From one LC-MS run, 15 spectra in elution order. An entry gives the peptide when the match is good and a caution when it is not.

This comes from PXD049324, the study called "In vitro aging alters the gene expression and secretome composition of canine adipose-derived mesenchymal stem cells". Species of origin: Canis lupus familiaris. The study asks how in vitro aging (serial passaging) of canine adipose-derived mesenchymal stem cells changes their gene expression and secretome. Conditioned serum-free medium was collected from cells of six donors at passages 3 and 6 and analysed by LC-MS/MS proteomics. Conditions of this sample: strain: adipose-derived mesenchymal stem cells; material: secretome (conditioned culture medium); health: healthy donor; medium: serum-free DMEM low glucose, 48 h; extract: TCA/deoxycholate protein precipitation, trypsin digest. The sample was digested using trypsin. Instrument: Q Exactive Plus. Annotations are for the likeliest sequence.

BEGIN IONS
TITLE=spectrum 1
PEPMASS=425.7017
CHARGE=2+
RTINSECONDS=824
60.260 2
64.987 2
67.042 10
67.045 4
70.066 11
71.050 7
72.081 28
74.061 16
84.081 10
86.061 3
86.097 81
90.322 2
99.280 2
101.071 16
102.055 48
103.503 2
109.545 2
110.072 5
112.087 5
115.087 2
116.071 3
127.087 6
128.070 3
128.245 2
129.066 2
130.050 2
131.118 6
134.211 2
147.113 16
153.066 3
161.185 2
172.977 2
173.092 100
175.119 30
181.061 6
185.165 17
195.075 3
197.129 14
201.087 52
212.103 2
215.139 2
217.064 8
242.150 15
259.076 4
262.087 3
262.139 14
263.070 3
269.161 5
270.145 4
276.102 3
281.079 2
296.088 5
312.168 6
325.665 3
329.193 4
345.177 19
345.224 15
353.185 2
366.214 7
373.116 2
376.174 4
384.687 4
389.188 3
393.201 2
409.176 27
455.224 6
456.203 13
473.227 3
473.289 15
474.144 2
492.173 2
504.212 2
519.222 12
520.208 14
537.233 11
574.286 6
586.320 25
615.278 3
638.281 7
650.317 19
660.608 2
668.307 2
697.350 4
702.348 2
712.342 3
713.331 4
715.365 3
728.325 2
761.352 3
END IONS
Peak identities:
y1 +K: 147.11
y2 +D: 262.14
y3 +M[Oxidation]: 409.18
y4 +Q: 537.23
y5 +L: 650.32
y5²⁺: 325.67
b2 +AE: 201.09
y3-CH4SO: 345.18
y4-H2O: 519.22
y4-NH3: 520.21
y5-CH4SO: 586.32
y6-CH4SO: 715.37
y6-H2O: 761.35
a2: 173.09
internal LQ: 242.15
internal M[Oxidation]D: 263.07
internal QM[Oxidation]: 276.10
internal LQM[Oxidation]: 389.19
internal LQM[Oxidation]D: 504.21
imm. K-NH3: 84.08
imm. L/I: 86.10
imm. Q: 101.07
imm. E: 102.06
Possible peptides: {"AELQM[Oxidation]DK": "moderate"}

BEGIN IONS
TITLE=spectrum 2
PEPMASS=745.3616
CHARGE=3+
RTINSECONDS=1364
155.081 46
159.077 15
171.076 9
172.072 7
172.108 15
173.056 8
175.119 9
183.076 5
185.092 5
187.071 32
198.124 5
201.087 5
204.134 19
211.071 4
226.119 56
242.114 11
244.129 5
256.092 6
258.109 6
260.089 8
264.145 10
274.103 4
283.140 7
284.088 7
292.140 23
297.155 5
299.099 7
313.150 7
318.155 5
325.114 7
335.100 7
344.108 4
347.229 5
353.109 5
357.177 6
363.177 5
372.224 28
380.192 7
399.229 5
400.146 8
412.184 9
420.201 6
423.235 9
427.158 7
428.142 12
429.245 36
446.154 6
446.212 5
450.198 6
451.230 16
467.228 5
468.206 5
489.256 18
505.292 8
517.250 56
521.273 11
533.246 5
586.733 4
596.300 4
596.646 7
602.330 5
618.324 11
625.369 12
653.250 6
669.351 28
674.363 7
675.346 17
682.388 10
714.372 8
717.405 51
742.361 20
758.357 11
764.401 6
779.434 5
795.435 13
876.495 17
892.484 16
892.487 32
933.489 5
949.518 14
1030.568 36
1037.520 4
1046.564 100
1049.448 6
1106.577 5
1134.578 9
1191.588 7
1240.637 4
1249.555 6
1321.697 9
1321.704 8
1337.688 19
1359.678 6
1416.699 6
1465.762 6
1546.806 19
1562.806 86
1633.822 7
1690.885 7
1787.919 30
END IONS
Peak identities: no ion series assigned
Possible peptides: unknown

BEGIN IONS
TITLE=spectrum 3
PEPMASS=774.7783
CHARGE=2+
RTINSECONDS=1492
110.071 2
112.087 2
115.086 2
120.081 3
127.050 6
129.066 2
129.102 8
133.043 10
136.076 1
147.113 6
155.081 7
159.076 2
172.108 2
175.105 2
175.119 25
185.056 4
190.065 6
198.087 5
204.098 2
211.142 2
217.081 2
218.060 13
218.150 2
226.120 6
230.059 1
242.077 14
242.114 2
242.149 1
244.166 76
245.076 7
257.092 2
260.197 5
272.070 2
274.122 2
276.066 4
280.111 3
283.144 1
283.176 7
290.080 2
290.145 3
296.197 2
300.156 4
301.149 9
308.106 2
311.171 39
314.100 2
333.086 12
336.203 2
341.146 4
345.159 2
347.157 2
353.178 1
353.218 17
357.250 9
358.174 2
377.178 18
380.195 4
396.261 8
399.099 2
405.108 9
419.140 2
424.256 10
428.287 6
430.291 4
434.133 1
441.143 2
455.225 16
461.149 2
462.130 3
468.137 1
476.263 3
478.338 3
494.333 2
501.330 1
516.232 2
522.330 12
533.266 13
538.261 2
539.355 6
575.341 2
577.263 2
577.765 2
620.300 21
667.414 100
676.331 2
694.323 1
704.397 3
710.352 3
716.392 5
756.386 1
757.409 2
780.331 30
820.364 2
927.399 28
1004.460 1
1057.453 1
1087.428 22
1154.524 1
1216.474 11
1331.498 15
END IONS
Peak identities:
y1 +R: 175.12
y2 +D: 290.15
y3 +S: 377.18
y5 +GV: 533.27
y6 +S: 620.30
y7 +C[Carbamidomethyl]: 780.33
y8 +F: 927.40
y9 +C[Carbamidomethyl]: 1087.43
y10 +E: 1216.47
y11 +D: 1331.50
b2 +GC[Carbamidomethyl]: 218.06
b3 +D: 333.09
b4 +E: 462.13
a2: 190.07
a4: 434.13
internal C[Carbamidomethyl]DE: 405.11
internal C[Carbamidomethyl]FC[Carbamidomethyl]: 468.14
imm. R-NH3: 112.09
imm. F: 120.08
imm. C(cam): 133.04
Possible peptides: {"GC[Carbamidomethyl]DEC[Carbamidomethyl]FC[Carbamidomethyl]SGVSDR": "very high"}
Mods: carbamidomethylation on C2, carbamidomethylation on C5 and carbamidomethylation on C7
Elemental formula: C58H89N19O25S3
Cleavages seen: 10 of 12

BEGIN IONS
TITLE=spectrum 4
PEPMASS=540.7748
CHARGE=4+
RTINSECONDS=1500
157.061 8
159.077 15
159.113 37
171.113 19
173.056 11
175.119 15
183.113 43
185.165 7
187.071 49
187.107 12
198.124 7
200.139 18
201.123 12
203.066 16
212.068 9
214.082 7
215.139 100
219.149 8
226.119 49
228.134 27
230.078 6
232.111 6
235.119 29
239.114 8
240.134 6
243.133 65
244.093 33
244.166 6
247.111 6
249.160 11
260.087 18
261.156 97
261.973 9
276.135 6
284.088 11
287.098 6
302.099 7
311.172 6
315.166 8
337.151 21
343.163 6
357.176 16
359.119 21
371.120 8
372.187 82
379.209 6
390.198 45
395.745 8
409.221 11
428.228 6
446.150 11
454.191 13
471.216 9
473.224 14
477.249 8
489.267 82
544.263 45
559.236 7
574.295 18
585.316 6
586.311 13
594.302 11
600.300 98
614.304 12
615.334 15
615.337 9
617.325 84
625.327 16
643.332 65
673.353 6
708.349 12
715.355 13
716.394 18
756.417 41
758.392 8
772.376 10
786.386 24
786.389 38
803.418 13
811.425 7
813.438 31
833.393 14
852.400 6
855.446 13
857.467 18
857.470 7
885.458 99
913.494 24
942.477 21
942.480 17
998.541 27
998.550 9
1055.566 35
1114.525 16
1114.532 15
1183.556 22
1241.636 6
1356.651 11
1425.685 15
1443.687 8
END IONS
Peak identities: no ion series assigned
Possible peptides: unassigned

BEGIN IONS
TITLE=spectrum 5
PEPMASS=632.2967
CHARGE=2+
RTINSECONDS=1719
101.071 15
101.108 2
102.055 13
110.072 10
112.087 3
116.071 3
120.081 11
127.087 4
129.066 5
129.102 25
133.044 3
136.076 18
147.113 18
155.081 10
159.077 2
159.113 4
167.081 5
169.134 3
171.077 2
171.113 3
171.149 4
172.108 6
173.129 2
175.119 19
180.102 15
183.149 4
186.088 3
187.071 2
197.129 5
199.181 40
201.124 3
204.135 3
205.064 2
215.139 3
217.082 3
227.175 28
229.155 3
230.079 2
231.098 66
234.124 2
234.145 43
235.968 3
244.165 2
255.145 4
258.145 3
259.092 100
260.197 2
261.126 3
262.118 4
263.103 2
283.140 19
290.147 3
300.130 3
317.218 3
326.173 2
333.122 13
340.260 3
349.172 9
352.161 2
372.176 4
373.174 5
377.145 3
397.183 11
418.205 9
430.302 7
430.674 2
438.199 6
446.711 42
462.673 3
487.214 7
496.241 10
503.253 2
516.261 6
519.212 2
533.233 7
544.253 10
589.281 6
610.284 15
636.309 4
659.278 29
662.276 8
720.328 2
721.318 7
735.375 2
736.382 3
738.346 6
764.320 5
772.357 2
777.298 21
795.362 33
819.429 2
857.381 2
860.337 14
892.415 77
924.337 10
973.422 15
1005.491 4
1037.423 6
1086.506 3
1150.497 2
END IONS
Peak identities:
y1 +K: 147.11
y2 +S: 234.15
y3 +D: 349.17
y4 +F: 496.24
y5 +N: 610.28
y6 +Q: 738.35
y7 +G: 795.36
y8 +P: 892.42
y8²⁺: 446.71
y9 +L: 1005.49
y9²⁺: 503.25
b2 +EE: 259.09
b3 +L: 372.18
y1-H2O: 129.10
y6-H2O: 720.33
y6-NH3: 721.32
y8-NH3²⁺: 438.20
a1: 102.06
a2: 231.10
internal PG-CO: 127.09
internal PG: 155.08
internal GQ: 186.09
internal NF-CO: 234.12
internal NF: 262.12
internal FD: 263.10
internal PGQ: 283.14
internal GQN: 300.13
internal NFD: 377.15
internal PGQN: 397.18
internal PGQNF: 544.25
internal PGQNFD: 659.28
imm. Q: 101.07
imm. K: 101.11
imm. F: 120.08
Possible peptides: {"EELPGQNFDSK": "very high"}
Mods: none
Elemental formula: C54H82N14O21
Cleavages seen: 9 of 10
From protein: Chordin like 1 (CHRDL1, A0A8C0P768)
Protein positions: 360-370

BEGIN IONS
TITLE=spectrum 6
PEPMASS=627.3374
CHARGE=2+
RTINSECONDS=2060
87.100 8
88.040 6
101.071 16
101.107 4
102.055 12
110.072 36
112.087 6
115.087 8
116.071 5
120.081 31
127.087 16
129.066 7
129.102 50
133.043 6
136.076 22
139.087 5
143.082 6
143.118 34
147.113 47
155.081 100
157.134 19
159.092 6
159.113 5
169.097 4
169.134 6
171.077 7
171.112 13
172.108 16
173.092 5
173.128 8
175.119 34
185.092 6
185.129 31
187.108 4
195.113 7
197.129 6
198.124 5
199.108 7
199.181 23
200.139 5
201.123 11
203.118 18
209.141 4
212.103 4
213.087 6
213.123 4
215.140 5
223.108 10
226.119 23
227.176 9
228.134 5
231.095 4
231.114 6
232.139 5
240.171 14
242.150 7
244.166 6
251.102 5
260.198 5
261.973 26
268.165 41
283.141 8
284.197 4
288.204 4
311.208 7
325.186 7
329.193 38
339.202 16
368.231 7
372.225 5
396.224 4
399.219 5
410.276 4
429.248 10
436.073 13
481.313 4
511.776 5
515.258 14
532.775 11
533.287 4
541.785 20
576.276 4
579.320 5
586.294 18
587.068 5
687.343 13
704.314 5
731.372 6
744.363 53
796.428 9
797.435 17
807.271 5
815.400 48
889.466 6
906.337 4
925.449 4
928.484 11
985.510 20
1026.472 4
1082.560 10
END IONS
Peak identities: no ion series assigned
Possible peptides: unassigned

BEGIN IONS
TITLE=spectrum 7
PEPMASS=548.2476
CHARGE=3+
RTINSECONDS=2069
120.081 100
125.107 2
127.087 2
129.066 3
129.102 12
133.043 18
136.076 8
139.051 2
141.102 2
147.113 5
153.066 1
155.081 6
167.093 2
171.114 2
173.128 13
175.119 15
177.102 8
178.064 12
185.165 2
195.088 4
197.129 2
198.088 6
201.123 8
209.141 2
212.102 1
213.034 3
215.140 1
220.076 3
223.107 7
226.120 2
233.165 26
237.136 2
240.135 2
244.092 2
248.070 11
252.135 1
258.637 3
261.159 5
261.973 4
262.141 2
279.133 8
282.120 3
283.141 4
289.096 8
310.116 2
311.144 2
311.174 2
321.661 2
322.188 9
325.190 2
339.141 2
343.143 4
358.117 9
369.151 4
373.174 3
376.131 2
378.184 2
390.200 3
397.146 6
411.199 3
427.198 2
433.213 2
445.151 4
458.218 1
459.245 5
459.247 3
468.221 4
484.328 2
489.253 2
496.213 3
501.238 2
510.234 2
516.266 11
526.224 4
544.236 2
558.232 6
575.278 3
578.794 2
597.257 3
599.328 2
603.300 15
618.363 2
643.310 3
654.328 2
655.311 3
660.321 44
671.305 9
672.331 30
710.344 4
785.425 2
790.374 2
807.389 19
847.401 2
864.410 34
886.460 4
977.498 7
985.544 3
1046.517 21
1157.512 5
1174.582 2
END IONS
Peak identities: no ion series assigned
Possible peptides: no peptide assigned

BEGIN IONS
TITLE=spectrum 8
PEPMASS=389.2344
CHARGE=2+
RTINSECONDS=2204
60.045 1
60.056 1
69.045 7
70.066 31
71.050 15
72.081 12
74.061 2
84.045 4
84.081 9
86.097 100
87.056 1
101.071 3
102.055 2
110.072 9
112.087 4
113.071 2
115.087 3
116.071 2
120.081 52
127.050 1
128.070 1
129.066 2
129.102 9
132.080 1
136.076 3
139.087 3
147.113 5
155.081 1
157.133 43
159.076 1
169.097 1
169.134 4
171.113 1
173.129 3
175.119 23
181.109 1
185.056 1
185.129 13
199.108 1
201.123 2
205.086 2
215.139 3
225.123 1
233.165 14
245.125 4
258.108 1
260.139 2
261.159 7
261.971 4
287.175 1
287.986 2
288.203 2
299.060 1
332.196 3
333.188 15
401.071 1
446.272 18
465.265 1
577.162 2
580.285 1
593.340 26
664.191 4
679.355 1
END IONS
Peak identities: no ion series assigned
Possible peptides: no reliable match

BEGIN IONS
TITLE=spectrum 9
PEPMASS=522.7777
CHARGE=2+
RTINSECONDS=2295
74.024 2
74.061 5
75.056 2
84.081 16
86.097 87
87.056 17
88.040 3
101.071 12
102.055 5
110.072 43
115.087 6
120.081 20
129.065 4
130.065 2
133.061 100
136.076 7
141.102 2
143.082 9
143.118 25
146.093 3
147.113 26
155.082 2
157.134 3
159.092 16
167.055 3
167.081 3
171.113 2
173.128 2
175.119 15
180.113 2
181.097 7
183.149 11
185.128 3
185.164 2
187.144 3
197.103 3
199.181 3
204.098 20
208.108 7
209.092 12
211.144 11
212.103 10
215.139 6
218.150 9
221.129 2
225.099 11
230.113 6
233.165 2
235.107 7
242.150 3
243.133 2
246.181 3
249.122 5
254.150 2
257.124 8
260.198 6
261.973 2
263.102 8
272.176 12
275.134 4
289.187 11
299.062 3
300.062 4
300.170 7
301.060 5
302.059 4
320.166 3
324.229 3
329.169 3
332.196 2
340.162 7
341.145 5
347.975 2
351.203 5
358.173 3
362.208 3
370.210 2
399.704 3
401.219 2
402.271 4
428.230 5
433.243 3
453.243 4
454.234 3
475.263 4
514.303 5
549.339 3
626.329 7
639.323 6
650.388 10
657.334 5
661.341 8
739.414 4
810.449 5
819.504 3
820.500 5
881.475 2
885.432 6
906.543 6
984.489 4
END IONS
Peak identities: no ion series assigned
Possible peptides: not identified

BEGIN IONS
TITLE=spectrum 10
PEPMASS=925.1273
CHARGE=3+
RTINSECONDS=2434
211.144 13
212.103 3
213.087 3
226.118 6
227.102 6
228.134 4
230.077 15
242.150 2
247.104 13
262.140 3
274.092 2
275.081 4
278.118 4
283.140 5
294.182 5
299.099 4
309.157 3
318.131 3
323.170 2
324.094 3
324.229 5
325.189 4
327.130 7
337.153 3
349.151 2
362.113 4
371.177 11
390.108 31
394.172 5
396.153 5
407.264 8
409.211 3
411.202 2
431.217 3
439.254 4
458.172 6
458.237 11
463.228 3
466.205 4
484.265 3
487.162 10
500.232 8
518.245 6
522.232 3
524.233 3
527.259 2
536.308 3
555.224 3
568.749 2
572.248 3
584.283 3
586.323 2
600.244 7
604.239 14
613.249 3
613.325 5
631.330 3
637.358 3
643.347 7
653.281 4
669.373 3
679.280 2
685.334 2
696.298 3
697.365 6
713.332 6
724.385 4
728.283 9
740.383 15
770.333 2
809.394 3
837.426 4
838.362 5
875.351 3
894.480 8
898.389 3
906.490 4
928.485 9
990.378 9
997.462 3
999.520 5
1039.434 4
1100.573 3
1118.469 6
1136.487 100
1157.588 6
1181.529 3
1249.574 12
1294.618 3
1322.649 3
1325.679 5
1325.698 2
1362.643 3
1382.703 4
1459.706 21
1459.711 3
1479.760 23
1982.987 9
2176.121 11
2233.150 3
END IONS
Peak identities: no ion series assigned
Possible peptides: unassigned

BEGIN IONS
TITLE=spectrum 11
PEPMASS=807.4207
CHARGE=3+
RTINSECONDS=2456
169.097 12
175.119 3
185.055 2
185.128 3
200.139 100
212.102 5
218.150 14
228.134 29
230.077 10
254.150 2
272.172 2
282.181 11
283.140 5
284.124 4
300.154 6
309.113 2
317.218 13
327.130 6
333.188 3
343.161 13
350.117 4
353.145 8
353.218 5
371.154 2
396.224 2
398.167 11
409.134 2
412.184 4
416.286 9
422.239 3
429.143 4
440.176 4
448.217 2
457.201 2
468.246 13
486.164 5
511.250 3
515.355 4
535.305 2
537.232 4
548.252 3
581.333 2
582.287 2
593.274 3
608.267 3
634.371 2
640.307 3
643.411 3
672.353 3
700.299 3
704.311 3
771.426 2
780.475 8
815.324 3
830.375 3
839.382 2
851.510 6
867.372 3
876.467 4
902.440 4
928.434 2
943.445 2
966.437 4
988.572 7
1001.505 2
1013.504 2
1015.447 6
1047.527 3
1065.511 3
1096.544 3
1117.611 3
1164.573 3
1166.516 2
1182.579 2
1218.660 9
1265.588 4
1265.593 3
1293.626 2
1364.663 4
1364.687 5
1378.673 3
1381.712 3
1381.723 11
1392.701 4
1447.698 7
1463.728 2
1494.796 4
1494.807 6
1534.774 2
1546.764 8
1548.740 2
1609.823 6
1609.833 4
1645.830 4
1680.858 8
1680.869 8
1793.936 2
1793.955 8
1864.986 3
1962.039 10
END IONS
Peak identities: no ion series assigned
Possible peptides: no peptide assigned

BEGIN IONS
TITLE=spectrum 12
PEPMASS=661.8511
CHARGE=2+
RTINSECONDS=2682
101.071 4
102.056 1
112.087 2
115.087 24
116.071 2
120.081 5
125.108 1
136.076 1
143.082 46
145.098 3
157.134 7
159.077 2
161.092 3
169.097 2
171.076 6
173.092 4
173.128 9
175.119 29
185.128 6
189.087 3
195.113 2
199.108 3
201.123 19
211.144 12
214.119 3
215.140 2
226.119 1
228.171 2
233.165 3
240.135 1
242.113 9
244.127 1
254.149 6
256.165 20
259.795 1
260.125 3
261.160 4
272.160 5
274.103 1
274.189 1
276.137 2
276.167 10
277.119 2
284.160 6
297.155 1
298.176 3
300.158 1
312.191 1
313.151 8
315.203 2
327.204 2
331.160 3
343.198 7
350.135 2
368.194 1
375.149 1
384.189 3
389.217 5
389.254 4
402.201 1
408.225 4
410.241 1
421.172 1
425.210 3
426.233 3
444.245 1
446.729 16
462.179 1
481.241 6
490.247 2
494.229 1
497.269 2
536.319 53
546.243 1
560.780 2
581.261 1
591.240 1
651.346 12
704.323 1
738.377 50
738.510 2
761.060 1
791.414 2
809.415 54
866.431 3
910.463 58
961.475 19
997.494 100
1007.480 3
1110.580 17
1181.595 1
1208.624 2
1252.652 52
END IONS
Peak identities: no ion series assigned
Possible peptides: not identified

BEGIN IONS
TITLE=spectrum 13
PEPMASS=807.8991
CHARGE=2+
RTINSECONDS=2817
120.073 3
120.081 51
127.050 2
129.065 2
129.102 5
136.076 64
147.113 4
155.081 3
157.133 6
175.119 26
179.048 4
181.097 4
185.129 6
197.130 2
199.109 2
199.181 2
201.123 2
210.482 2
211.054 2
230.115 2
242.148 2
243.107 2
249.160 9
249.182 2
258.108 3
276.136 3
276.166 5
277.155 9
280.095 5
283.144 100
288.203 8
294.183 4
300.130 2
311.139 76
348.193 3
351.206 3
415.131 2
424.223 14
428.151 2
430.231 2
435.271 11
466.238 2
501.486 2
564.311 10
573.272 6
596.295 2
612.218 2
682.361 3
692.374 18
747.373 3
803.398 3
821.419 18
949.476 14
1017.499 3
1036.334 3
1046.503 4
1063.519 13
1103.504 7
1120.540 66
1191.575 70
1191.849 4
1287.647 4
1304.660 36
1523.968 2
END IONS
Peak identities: no ion series assigned
Possible peptides: not identified

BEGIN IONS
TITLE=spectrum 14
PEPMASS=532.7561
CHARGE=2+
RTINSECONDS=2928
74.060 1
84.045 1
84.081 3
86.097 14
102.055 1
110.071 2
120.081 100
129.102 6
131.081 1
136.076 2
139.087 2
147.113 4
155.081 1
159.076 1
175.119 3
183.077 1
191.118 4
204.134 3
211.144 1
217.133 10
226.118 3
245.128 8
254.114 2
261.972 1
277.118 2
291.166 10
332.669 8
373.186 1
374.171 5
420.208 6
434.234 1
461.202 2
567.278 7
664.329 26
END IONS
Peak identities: no ion series assigned
Possible peptides: no peptide assigned

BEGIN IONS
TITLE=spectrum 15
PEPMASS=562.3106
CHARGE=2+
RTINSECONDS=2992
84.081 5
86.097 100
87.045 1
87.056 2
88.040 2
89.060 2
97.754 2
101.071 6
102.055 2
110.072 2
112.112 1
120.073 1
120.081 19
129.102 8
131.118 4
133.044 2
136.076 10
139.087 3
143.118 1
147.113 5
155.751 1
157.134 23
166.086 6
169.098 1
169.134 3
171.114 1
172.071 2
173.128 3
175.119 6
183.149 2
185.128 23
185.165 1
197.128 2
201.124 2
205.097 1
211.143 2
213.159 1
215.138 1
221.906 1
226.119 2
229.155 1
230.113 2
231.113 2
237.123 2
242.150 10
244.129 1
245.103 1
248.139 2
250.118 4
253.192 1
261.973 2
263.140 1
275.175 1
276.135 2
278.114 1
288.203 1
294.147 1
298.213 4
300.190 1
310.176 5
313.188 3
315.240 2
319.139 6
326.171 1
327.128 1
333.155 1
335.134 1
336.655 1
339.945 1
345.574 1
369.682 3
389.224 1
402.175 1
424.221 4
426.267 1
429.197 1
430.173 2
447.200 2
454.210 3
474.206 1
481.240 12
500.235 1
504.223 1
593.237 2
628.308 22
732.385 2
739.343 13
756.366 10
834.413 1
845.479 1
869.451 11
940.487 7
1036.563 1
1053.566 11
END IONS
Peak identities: no ion series assigned
Possible peptides: unidentified